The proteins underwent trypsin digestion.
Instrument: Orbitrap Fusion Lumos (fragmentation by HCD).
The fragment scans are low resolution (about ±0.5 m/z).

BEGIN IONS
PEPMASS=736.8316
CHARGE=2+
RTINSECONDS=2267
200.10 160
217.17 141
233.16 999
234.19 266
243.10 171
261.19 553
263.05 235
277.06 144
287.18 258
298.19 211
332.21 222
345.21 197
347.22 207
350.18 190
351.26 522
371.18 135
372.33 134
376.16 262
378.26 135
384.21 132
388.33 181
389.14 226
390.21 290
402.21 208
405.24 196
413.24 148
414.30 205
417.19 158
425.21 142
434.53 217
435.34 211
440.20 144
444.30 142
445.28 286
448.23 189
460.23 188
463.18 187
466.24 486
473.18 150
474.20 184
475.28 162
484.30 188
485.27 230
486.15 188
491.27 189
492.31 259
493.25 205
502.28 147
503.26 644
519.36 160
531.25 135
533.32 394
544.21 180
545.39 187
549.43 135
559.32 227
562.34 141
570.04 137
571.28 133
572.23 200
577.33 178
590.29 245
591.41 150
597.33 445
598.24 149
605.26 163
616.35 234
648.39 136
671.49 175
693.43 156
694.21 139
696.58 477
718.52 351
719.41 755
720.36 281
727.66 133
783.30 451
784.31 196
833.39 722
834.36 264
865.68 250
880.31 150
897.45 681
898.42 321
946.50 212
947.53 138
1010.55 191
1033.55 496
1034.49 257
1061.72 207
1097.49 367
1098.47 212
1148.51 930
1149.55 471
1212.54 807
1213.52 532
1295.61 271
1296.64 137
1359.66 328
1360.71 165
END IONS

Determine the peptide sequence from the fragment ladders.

From precursor m/z 736.8316 and charge 2+, the neutral mass comes to 1471.649 Da.

Starting from water plus a proton (19.018), the y series reads from the C-terminus:
y ion 351.26: +332.24 = an unread stretch
y ion 466.24: +114.98 = D
y ion 597.33: +131.09 = M
y ion 783.30: +185.97 = W
y ion 897.45: +114.15 = N
y ion 1010.55: +113.10 = L/I
y ion 1097.49: +86.94 = S
y ion 1212.54: +115.05 = D
y ion 1359.66: +147.12 = F
From the last y ion to the intact peptide (MH+): 113.00 = L/I

From the N-terminus, the b series, with one proton (1.007) as its origin:
b2 261.19: +260.18 = a gap (could be E + M, or F + L/I, or L/I + M(+15.99), or P + Y, in either order)
b3 376.16: +114.97 = D
b4 463.18: +87.02 = S

What the steps support is LFDSLNWMD{332.24}; they leave the rest open. Read L as L or I.

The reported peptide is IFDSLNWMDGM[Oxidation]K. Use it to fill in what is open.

- GM[Oxidation]K: calculated 332.152, observed 332.24
Calculated mass 1471.648 Da; observed 1471.649 Da.

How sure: 98%
Peaks accounted for:
  351.26 y3
  466.24 y4
  597.33 y5
  783.30 y6
  897.45 y7
  1010.55 y8
  1097.49 y9
  549.43 y9^2
  1212.54 y10
  1359.66 y11
  261.19 b2
  376.16 b3
  463.18 b4
  448.23 y4-H2O
  243.10 b2-H2O
  445.28 b4-H2O
  233.16 a2
  598.24 y5 13C
  784.31 y6 13C
  898.42 y7 13C
  1098.47 y9 13C
  1213.52 y10 13C
  1360.71 y11 13C